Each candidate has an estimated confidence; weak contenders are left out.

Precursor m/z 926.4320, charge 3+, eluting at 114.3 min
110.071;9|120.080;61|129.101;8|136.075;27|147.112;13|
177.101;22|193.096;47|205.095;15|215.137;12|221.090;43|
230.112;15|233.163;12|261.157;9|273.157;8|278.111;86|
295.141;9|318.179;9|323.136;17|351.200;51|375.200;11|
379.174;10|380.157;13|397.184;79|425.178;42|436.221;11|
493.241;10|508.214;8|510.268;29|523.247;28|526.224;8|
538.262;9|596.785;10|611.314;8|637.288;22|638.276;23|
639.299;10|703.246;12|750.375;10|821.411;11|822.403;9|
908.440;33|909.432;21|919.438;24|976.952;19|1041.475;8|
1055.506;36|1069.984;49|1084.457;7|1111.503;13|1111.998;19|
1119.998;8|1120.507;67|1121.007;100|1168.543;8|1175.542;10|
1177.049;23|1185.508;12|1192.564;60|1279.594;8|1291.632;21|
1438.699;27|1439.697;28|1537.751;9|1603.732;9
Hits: {"GYGFITGEDGQDVFVHFSAINGDGFK": "high"}
PTMs: none
Chemical formula: C127H177N31O40
Mass error: -1.0 ppm
Matched intensity: 82%
Protein match: Cold-shock protein (GXM18_07700, A0ABX6J5K1)
Taxon: Blautia producta
Measured neutral mass: 2776.274 Da
Residues the ladder does not order: G1-Y2, G10-V13, G22-D23, G24-F25
Explained peaks: 110.071 = immonium H, 120.080 = immonium F, 129.101 = y1-H2O+, 136.075 = immonium Y, 147.112 = y1+, 177.101 = GF-CO internal, 193.096 = a2+, 205.095 = GF internal, 215.137 = IT internal, 221.090 = b2+, 233.163 = FI-CO internal, 261.157 = FI internal, 278.111 = b3+, 318.179 = GFI internal, 351.200 = y3+, 397.184 = a4+, 425.178 = b4+, 510.268 = a5+, 523.247 = y5+, 538.262 = b5+, 596.785 = y11++, 637.288 = y6+, 750.375 = y7+, 821.411 = y8+, 908.440 = y9+, 919.438 = y17++, 976.952 = y18++, 1041.475 = y19++, 1055.506 = y10+, 1069.984 = y20++, 1111.503 = y21-H2O++, 1111.998 = y21-NH3++, 1120.507 = y21++, 1121.007 = y21++ 13C, 1168.543 = y22-NH3++, 1175.542 = y11-NH3+, 1177.049 = y22++, 1192.564 = y11+, 1291.632 = y12+, 1438.699 = y13+, 1439.697 = y13+ 13C

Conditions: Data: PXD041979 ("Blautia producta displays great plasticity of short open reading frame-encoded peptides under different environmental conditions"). In terms of species, the sample is from Blautia producta ATCC 27340 = DSM 2950. These conditions combined YCFA or BHI medium, different pH values and supplements (yeast extract, short-chain fatty acids or LPS). Full proteomes and low-molecular-weight fractions (after acidic or basic depletion of large proteins) were analysed by bottom-up proteomics, and two conditions were also analysed by top-down proteomics. The protease here was trypsin. Spectra were acquired by HCD fragmentation.